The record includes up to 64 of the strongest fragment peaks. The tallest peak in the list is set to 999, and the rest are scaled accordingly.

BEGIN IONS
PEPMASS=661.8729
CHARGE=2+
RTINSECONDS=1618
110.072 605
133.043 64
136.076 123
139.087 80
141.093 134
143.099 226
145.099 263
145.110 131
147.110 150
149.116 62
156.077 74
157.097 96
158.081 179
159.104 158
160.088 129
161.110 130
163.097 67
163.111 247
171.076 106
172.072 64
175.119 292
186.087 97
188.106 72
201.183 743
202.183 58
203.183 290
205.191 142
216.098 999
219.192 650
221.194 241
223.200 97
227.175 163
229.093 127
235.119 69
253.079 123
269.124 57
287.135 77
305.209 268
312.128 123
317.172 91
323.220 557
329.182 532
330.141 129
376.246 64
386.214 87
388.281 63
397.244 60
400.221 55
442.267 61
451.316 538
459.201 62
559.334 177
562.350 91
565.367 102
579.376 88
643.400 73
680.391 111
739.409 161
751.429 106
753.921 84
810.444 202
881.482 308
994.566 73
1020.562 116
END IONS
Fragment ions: [(451.316, "y1"), (579.376, "y2"), (739.409, "y3"), (810.444, "y4"), (881.482, "y5"), (994.566, "y6"), (216.098, "b2"), (329.182, "b3"), (442.267, "b4"), (562.350, "y2-NH3"), (188.106, "a2"), (133.043, "C(cam) immonium")]
Candidate peptides: {"TNLIAAC(+57.02)QK(+304.21)": "99%"}
Modified residues: carbamidomethylation on C7 and an iTRAQ 8-plex tag on K9
Share of listed intensity explained: 27%
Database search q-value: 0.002
Protein: Putative glutamyl-tRNA synthetase, cytoplasmic (C7M84_020511, A0A3R7P5C3)
Location: 1402-1410
Order not shown by the fragments: T1-N2

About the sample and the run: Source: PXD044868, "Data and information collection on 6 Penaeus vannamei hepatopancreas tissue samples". Taxon: Penaeus vannamei. Sample details: material: hepatopancreas; treatment: white spot syndrome virus infection; time: 12 h post infection. Proteins were digested with trypsin. The spectra were recorded on Q Exactive HF.